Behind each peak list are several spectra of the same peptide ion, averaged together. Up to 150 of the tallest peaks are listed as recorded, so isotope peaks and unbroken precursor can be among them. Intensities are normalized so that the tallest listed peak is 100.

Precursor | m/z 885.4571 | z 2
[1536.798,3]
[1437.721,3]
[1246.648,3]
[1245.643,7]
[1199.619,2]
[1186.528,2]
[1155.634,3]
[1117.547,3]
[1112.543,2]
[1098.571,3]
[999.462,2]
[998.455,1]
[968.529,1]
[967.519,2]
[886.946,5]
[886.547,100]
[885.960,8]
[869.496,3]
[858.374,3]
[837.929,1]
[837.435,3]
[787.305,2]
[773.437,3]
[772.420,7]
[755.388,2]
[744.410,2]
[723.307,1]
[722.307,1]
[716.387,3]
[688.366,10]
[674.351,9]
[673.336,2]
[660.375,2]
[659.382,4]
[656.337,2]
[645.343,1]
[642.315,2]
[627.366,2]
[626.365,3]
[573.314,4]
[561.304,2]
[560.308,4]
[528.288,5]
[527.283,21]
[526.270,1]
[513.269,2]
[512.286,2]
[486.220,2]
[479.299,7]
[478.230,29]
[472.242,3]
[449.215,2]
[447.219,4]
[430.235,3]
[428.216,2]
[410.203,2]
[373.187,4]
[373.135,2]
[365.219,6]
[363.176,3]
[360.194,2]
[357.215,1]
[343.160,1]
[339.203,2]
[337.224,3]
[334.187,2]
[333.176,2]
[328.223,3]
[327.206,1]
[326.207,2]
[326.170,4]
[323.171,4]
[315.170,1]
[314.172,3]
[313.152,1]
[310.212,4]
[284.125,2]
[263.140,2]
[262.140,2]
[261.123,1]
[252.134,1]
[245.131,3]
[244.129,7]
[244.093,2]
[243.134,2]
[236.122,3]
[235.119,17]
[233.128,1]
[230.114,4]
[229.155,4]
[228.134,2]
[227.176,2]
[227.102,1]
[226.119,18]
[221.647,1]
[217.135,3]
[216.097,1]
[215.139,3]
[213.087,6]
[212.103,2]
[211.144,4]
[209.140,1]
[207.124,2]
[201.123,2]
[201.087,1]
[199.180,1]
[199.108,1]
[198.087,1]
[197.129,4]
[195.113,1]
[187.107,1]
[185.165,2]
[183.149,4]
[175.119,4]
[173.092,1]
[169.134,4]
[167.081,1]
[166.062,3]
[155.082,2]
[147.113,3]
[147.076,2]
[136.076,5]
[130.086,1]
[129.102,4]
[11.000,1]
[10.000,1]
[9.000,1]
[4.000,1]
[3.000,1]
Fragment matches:
147.113,y(1) +K
262.140,y(2) +D
333.176,y(3) +A
447.219,y(4) +N
560.308,y(5) +L
659.382,y(6) +V
235.119,b(2) +PH
334.187,b(3) +V
449.215,b(4) +D
722.307,b(7) +TGD
998.455,b(9) +YI
1437.721,b(13)
129.102,y(1)-H2O
130.086,y(1)-NH3
244.129,y(2)-H2O
315.170,y(3)-H2O
573.314,y(10)-H2O^2+
207.124,a(2)
136.076,imm(Y)
236.122,b(2) isotope
245.131,y(2)-H2O isotope
561.304,y(5) isotope
660.375,y(6) isotope
Proposed peptide: PHVDTGDYIIVLNADK
Match probability: 99%
Modified residues: none
Chemical formula: C79H124N20O26
Matched intensity: 16%
Bond coverage: 11 of 15
Protein: Large ribosomal subunit protein uL13 (rplM, P0AA10)
Protein positions: 46-61
Organism: Escherichia coli
Order not fixed by the main ion series: P1-H2, T5-D7, Y8-I9

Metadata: The sample originates from Escherichia coli. The spectra were recorded with HCD fragmentation.